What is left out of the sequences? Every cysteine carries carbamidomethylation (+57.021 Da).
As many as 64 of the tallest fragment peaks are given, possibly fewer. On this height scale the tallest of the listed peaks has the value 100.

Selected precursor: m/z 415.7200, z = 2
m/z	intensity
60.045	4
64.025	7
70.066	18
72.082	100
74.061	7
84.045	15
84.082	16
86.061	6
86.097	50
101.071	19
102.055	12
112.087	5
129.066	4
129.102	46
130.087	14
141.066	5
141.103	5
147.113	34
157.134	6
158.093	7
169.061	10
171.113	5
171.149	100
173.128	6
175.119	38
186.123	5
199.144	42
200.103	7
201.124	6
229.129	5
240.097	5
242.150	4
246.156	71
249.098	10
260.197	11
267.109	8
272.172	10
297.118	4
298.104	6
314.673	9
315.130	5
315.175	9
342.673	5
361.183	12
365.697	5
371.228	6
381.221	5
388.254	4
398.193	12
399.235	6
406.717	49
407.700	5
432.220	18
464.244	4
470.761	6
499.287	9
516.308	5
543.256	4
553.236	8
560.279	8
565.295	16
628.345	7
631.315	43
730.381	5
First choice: QGEQQLK (probable)
Chemical formula: C34H59N11O13
Precursor mass error: -4.7 ppm
Intensity explained: 34%
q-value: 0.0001
Peak identities:
60.045	4	unassigned
64.025	7	unassigned
70.066	18	unassigned
72.082	100	unassigned
74.061	7	unassigned
84.045	15	Imm-E-H2O
84.082	16	Imm-K-NH3
86.061	6	unassigned
86.097	50	Imm-L/I
101.071	19	a1
102.055	12	Imm-E
112.087	5	unassigned
129.066	4	unassigned
129.102	46	y1-H2O
130.087	14	y1-NH3
141.066	5	unassigned
141.103	5	unassigned
147.113	34	y1
157.134	6	unassigned
158.093	7	a2
169.061	10	b2-NH3
171.113	5	unassigned
171.149	100	unassigned
173.128	6	unassigned
175.119	38	unassigned
186.123	5	unassigned
199.144	42	unassigned
200.103	7	unassigned
201.124	6	unassigned
229.129	5	unassigned
240.097	5	unassigned
242.150	4	unassigned
246.156	71	unassigned
249.098	10	unassigned
260.197	11	y2
267.109	8	unassigned
272.172	10	unassigned
297.118	4	b3-H2O
298.104	6	b3-NH3
314.673	9	y5-NH3(2+)
315.130	5	b3
315.175	9	unassigned
342.673	5	unassigned
361.183	12	unassigned
365.697	5	unassigned
371.228	6	y3-NH3
381.221	5	unassigned
388.254	4	y3
398.193	12	unassigned
399.235	6	unassigned
406.717	49	prec-H2O(2+)
407.700	5	unassigned
432.220	18	unassigned
464.244	4	unassigned
470.761	6	unassigned
499.287	9	y4-NH3
516.308	5	y4
543.256	4	unassigned
553.236	8	b5-H2O
560.279	8	unassigned
565.295	16	unassigned
628.345	7	unassigned
631.315	43	unassigned
730.381	5	unassigned
Likely also present: VVAQADAR [z=2] - y1 175.119, b2 199.144, y2 246.156, y3 361.183, y4 432.220, y5 560.279, y6 631.315, y7 730.381

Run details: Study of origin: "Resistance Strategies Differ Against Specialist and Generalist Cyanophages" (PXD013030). Sample details: organism: Synechococcus; treatment: cyanophage infection. The enzyme used for digestion was trypsin. Instrument: Q Exactive; fragmentation: HCD.